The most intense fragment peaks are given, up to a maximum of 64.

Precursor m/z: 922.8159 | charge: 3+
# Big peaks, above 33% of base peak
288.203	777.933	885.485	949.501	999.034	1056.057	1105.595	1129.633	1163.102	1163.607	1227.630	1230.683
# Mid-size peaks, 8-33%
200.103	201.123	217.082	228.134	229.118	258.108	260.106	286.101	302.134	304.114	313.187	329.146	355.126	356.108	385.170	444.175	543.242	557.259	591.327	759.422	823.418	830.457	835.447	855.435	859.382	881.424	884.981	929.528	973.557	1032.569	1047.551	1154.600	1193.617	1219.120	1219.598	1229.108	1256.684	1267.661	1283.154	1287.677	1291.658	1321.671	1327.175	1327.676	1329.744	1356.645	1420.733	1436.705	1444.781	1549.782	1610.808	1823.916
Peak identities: 288.203 is y2 +LR; 1256.684 is y12; 777.933 is y15 2+ +AAR; 835.447 is y16 2+ +D; 884.981 is y17 2+ +V; 949.501 is y18 2+ +E; 999.034 is y19 2+ +V; 1056.057 is y20 2+ +N; 1105.595 is y21 2+ +V; 1163.102 is y22 2+ +D; 1227.630 is y23 2+ +E; 1291.658 is y24 2+ +Q; 1327.175 is y25 2+ +A; 313.187 is b3 +IAQ; 557.259 is b5 +ED; 591.327 is y11-H2O 2+; 1047.551 is y20-NH3 2+; 1154.600 is y22-NH3 2+; 1219.120 is y23-NH3 2+; 1283.154 is y24-NH3 2+; 200.103 is internal AQ; 201.123 is internal TV; 229.118 is internal VE; 258.108 is internal QE; 329.146 is internal AQE; 444.175 is internal AQED; 885.485 is y17 2+ M+1; 1163.607 is y22 2+ M+1; 1327.676 is y25 2+ M+1
Match: IAQEDVNVEVDAARGPELGTVLSDLR (0.99)
PTMs: none; Error: +2.3 ppm; Explained intensity: 61%; Protein: Si:ch211-243g18.2 (si:ch211-243g18.2, F6P9S6); Position in protein: 220-245; Protein's organism: Danio rerio; Neutral mass: 2765.426 Da; Residues whose order the peaks leave open: A12-R14, G15-D24, L25-R26

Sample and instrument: Sample source (organism): Danio rerio. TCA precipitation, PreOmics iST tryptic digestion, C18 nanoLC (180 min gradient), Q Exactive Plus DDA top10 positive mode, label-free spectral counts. Recorded for this sample: material: whole brain homogenate. The proteins had been digested by trypsin.